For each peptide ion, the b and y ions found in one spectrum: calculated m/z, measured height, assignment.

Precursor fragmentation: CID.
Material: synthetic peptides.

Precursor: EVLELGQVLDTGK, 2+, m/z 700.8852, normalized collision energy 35
204.134	17	y2
229.118	39	b2
305.182	109	y3
342.202	57	b3
409.224	3	y8^2
420.209	434	y4
465.766	5	y9^2
471.245	138	b4
530.288	19	y10^2
533.293	252	y5
584.329	245	b5
586.830	267	y11^2
632.361	207	y6
636.364	10	y12^2
641.350	62	b6
760.420	131	y7
769.409	51	b7
817.441	999	y8
868.477	142	b8
930.525	523	y9
981.562	275	b9
1059.568	229	y10
1096.589	89	b10
1172.652	122	y11
1197.636	54	b11
1254.658	8	b12

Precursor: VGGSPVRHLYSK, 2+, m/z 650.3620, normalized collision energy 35
214.119	12	b3
234.145	246	y2
301.151	45	b4
327.190	12	b7^2
395.720	118	b8^2
397.208	529	y3
398.203	98	b5
452.262	544	b9^2
497.272	34	b6
500.290	389	y8^2
510.292	167	y4
533.793	677	b10^2
543.806	102	y9^2
572.317	265	y10^2
577.309	841	b11^2
600.828	442	y11^2
653.373	31	b7
790.432	315	b8
803.452	130	y6
902.521	31	y7
903.516	963	b9
999.573	342	y8
1066.579	999	b10
1086.605	14	y9
1143.627	17	y10
1153.611	186	b11
1200.648	19	y11

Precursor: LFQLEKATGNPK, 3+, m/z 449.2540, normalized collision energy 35
147.113	6	y1
208.119	1	y4^2
244.166	5	y2
258.642	10	y5^2
261.160	131	b2
294.161	18	y6^2
358.208	32	y3
380.224	28	b6^2
389.218	45	b3
415.230	93	y4
415.742	93	b7^2
422.730	37	y8^2
466.266	14	b8^2
479.272	123	y9^2
494.777	1	b9^2
502.302	11	b4
516.278	59	y5
543.301	999	y10^2
551.798	3	b10^2
587.315	59	y6
600.325	5	b11^2
616.835	371	y11^2
631.345	21	b5
715.410	5	y7
759.440	9	b6
830.477	9	b7
844.452	1	y8
957.536	1	y9
1102.589	1	b10

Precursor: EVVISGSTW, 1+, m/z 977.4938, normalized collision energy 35
306.145	39	y2
328.187	37	b3
393.177	35	y3
441.271	81	b4
450.198	32	y4
528.303	231	b5
537.230	613	y5
585.324	290	b6
650.314	788	y6
672.356	437	b7
749.383	315	y7
773.404	999	b8
848.451	27	y8